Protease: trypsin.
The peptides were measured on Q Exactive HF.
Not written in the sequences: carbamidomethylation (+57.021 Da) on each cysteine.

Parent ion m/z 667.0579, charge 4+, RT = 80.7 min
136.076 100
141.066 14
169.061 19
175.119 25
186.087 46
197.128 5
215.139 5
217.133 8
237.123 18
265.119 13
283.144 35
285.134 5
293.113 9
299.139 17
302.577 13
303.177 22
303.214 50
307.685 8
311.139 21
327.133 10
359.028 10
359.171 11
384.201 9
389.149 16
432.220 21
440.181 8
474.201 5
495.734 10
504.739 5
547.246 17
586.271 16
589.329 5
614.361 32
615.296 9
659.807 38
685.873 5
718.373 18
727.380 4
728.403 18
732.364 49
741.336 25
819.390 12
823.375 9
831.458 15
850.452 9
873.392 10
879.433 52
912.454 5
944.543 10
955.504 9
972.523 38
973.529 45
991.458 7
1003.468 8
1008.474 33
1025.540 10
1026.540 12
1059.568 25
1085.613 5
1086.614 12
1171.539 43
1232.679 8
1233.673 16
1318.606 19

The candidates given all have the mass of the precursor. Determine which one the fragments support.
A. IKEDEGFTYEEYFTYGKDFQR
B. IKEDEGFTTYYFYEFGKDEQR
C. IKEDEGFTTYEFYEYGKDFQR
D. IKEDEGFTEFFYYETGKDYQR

It is B, IKEDEGFTTYYFYEFGKDEQR.

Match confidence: 0.99
Peaks accounted for: imm Y at 136.076, y1 at 175.119, y4-H2O++ at 265.119, internal YF-CO at 283.144, internal YE at 293.113, internal YY-CO at 299.139, y2 at 303.177, internal YF at 311.139, internal YY at 327.133, y3 at 432.220, internal FYE at 440.181, internal YYF at 474.201, y8-H2O++ at 495.734, y8++ at 504.739, y4 at 547.246, y9++ at 586.271, b5 at 615.296, y10++ at 659.807, y6 at 732.364, y11++ at 741.336, b7 at 819.390, y13++ at 873.392, y7 at 879.433, y8-NH3 at 991.458, b9-H2O at 1003.468, y8 at 1008.474, y9 at 1171.539, y10 at 1318.606